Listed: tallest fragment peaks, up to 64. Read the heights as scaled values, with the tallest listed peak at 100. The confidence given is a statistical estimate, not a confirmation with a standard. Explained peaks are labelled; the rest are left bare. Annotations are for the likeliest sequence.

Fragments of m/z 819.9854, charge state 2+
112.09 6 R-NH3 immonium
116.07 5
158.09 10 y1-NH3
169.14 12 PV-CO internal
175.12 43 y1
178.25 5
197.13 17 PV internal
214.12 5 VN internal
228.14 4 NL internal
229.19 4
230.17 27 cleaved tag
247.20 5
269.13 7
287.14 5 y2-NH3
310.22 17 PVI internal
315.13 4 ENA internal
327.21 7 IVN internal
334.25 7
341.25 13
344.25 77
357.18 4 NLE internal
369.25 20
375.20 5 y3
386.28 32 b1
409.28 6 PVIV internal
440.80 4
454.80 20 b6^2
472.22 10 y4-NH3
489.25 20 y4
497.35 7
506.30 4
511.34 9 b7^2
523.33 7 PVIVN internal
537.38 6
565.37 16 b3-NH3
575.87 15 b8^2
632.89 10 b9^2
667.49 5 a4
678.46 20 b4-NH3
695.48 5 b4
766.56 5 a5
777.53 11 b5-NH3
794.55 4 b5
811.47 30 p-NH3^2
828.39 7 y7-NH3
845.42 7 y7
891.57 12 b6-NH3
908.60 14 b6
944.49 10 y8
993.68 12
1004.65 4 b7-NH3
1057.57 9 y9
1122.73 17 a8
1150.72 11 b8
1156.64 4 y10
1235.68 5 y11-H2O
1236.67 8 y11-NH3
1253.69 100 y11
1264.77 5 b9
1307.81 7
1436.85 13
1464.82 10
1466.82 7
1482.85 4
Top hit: (+229.16)-RPVIVNLENAER
ID confidence: high
Competing matches: none
Precursor error: +8.9 ppm; Bonds covered: 10 of 11; Source protein: Cell division protein SepF (sepF, Q24TG6); Species: Desulfitobacterium hafniense; Observed mass: 1637.956 Da

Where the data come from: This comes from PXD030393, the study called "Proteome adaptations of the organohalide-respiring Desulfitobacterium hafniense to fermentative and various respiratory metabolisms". Sampled organism(s): Desulfitobacterium hafniense DCB-2. The peptides come from proteins digested with trypsin. MS instrument: Orbitrap Fusion Lumos | fragmentation: HCD.